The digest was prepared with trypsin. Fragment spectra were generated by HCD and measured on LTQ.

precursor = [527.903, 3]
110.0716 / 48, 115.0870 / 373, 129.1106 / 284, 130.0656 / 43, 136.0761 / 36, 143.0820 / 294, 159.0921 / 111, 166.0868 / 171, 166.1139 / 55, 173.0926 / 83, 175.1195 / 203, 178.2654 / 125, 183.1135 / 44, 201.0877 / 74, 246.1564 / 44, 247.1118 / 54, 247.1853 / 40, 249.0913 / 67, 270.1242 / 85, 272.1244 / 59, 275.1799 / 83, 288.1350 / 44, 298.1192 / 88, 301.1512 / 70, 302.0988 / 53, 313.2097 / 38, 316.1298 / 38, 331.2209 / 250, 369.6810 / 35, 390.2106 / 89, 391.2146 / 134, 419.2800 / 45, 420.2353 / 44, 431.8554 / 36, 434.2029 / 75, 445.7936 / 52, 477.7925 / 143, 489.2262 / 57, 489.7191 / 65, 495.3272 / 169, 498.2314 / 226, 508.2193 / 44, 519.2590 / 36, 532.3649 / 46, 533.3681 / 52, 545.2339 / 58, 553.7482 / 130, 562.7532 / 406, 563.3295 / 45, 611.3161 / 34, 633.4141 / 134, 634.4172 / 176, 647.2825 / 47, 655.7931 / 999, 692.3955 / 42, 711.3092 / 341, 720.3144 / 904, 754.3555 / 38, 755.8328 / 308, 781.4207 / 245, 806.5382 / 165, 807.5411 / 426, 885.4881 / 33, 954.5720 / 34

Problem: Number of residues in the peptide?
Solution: Length: 12 residues.

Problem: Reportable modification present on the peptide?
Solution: No.

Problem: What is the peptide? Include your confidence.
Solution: AAEWEQEEYDRR - 99%

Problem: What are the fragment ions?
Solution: 655.7931 -> y9(2+); 720.3144 -> y10(2+); 562.7532 -> y8(2+); 115.0870 -> a2; 711.3092 -> y10-H2O(2+); 755.8328 -> y11(2+); 143.0820 -> b2; 331.2209 -> y2; 498.2314 -> y7(2+); 175.1195 -> y1; 553.7482 -> y8-H2O(2+); 159.0921 -> imm(W); 298.1192 -> int. EW-H2O; 173.0926 -> int. AE-CO; 434.2029 -> y6(2+); 201.0877 -> int. AE; 489.7191 -> y7-NH3(2+); 272.1244 -> b3; 489.2262 -> y7-H2O(2+); 166.1139 -> y2(2+); 647.2825 -> y9-NH3(2+); 288.1350 -> int. EW-CO; 313.2097 -> y2-H2O; 316.1298 -> int. EW; 136.0761 -> imm(Y); 369.6810 -> y5(2+)

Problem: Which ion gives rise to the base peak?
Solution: m/z 655.7931 is y9(2+): the last 9 residues (WEQEEYDRR), charge 2+.